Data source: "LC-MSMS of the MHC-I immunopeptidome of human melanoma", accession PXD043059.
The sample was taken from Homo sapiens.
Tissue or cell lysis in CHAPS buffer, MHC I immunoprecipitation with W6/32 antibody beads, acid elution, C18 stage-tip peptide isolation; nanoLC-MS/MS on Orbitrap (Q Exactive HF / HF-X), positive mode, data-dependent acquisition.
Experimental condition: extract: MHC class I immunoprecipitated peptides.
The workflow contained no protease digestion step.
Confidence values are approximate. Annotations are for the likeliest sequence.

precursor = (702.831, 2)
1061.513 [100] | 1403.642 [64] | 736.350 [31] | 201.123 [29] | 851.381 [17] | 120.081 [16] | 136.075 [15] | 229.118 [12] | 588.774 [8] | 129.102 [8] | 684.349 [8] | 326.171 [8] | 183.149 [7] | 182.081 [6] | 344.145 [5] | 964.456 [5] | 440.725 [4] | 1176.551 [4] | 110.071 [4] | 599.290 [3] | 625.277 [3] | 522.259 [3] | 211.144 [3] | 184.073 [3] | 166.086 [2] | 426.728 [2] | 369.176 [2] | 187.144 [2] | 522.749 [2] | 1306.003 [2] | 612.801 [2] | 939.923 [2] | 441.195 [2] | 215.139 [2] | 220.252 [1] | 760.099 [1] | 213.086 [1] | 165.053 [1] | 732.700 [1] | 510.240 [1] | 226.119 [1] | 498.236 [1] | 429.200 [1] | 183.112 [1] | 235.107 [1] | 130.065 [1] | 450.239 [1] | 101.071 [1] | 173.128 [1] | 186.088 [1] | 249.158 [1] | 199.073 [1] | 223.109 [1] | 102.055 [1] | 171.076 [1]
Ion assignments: 1061.513 -> y8 | 736.350 -> y5 | 201.123 -> a2 | 851.381 -> y6 | 120.081 -> F immonium | 136.075 -> Y immonium | 229.118 -> b2 | 588.774 -> y9²⁺ | 326.171 -> internal LDP | 183.149 -> internal PL-CO | 182.081 -> y1 | 344.145 -> b3 | 964.456 -> y7 | 1176.551 -> y9 | 110.071 -> H immonium | 599.290 -> y4 | 522.259 -> y8-H2O²⁺ | 211.144 -> internal PL | 522.749 -> y8-NH3²⁺ | 441.195 -> b4 | 213.086 -> internal DP
ID: DLDPLDHRNFY (prob. 0.99)
Modified residues: none
Chemical formula: C63H89N17O20
Backbone bonds with an ion: 7 of 10
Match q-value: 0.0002
Species: Homo sapiens